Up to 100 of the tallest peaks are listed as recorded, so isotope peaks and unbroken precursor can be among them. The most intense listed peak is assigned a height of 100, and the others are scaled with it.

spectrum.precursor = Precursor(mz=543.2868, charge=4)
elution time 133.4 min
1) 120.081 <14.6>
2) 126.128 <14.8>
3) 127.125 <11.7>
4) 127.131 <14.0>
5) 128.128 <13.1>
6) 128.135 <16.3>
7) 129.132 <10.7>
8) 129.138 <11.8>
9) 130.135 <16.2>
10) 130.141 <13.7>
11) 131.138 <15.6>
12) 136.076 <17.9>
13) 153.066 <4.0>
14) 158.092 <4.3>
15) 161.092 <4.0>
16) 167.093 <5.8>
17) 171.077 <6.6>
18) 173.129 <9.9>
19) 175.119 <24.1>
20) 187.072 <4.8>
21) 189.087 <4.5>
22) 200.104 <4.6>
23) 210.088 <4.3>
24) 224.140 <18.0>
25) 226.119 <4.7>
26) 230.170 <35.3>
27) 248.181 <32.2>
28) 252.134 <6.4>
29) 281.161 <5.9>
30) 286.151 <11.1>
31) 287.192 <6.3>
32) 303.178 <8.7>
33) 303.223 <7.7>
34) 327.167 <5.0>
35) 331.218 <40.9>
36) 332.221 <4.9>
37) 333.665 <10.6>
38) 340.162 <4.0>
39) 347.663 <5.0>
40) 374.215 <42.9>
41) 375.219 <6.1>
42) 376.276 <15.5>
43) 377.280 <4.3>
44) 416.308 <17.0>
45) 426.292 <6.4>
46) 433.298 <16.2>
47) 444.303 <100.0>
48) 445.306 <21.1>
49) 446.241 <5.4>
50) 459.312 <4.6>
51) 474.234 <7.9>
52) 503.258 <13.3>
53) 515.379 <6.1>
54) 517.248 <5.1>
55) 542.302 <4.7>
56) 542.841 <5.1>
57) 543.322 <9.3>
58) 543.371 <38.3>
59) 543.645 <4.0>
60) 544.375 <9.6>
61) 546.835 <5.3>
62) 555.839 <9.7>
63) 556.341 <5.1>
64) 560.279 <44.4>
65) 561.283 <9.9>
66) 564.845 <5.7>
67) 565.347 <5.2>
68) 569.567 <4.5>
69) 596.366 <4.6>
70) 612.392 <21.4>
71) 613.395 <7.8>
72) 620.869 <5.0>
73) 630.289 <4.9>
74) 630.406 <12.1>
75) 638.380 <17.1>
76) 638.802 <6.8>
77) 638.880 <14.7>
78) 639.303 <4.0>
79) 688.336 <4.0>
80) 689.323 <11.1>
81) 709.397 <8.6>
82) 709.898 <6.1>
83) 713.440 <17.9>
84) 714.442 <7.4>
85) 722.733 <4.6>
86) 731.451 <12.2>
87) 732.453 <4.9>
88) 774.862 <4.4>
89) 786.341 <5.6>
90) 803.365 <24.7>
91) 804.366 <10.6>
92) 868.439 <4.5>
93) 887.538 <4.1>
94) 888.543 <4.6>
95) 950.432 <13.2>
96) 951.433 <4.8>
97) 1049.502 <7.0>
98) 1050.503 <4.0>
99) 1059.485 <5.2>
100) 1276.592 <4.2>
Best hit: [TMT6plex]-TLVSTVGSM[Oxidation]VFNEGEAQR
Chance of being right: 90%
Modified residues: a TMT 6/10/11-plex tag on the N-terminus and oxidation on M9
Chemical formula: C89[13C]4H153N24[15N]O32S
Explained intensity: 66%
From protein: Ribosome-binding protein 1 (RRBP1, Q9P2E9)
Location: 652-669
Taxon: Homo sapiens
Peak annotations: Imm-F (120.081); reporter (126.128); reporter (127.125); reporter (127.131); reporter (128.128); reporter (128.135); reporter (129.132); reporter (129.138); reporter (130.135); reporter (130.141); reporter (131.138); y1-NH3 (158.092); internal ST-CO (161.092); internal ST-H2O (171.077); y1 (175.119); internal EG (187.072); internal ST (189.087); internal AQ (200.104); tag ion (230.170); y4(2+) (252.134); y2-NH3 (286.151); y2 (303.178); a1 (303.223); b1 (331.218); b1+i (332.221); y3 (374.215); y3+i (375.219); a2 (416.308); b2-H2O (426.292); b2 (444.303); b2+i (445.306); y4 (503.258); a3 (515.379); y5 (560.279); y5+i (561.283); b4-H2O (612.392); b4-H2O+i (613.395); b4 (630.406); y6 (689.323); b5-H2O (713.440); b5-H2O+i (714.442); b5 (731.451); b5+i (732.453); y7-NH3 (786.341); y7 (803.365); y7+i (804.366); b7 (887.538); b7+i (888.543); y8 (950.432); y8+i (951.433); y9 (1049.502); y9+i (1050.503); y12-CH4SO (1276.592)

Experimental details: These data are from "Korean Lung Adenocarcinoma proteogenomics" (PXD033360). The sample was sourced from Homo sapiens. Cryo-pulverized tissue lysed in 8 M urea, reduced, alkylated, LysC/trypsin digested, TMT 10-plex labelled, high-pH reversed-phase fractionated (24 fractions), nanoLC C18 50 cm, 180 min gradient, Q Exactive DDA HCD. Sample conditions: material: lung tissue; clinical group: never-smoker lung adenocarcinoma without EGFR or ALK alteration; extract: tryptic peptides, high-pH reversed-phase fraction, global proteome; fraction: 8. The sample was digested using trypsin. Instrument used: Q Exactive. Fragmentation used: HCD.